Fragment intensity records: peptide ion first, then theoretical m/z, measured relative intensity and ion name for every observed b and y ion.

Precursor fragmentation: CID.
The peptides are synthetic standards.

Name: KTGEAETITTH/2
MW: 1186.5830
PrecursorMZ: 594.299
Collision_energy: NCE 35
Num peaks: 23
230.150 7 b2
244.129 3 b5^2
257.124 17 y2
358.172 19 y3
359.174 6 b7^2
386.695 2 y7^2
416.214 5 b4
451.217 1 y8^2
471.256 9 y4
487.251 7 b5
516.764 25 b10^2
530.251 14 y10^2
572.304 68 y5
616.294 16 b6
701.346 12 y6
717.341 7 b7
772.384 24 y7
830.425 24 b8
901.426 1 y8
931.473 24 b9
958.448 47 y9
1032.521 70 b10
1059.495 100 y10

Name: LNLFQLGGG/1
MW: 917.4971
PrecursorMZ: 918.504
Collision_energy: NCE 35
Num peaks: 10
341.218 5 b3
431.225 14 y5
488.287 5 b4
578.293 12 y6
616.345 43 b5
691.377 15 y7
729.429 100 b6
786.451 49 b7
805.420 3 y8
843.472 40 b8

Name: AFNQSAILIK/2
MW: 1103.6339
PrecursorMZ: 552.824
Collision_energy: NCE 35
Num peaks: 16
219.113 23 b2
260.197 16 y2
333.156 9 b3
373.281 50 y3
443.771 92 y8^2
461.214 17 b4
486.365 20 y4
517.306 14 y9^2
557.402 11 y5
619.283 8 b6
644.434 61 y6
732.367 23 b7
772.493 32 y7
845.452 17 b8
886.536 100 y8
958.536 55 b9

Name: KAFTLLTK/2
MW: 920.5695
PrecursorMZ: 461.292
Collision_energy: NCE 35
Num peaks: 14
147.113 5 y1
200.139 4 b2
248.160 11 y2
347.208 3 b3
361.245 8 y3
388.239 2 b7^2
448.255 2 b4
474.329 4 y4
561.340 5 b5
575.376 12 y5
674.424 14 b6
722.445 57 y6
775.471 19 b7
793.482 100 y7

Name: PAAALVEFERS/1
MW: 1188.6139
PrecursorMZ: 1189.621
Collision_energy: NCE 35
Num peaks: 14
391.194 2 y3
424.255 22 b5
523.324 16 b6
538.262 37 y4
652.366 21 b7
667.305 5 y5
766.373 7 y6
799.435 15 b8
879.457 7 y7
928.477 20 b9
950.494 11 y8
1021.531 13 y9
1084.579 100 b10
1092.568 6 y10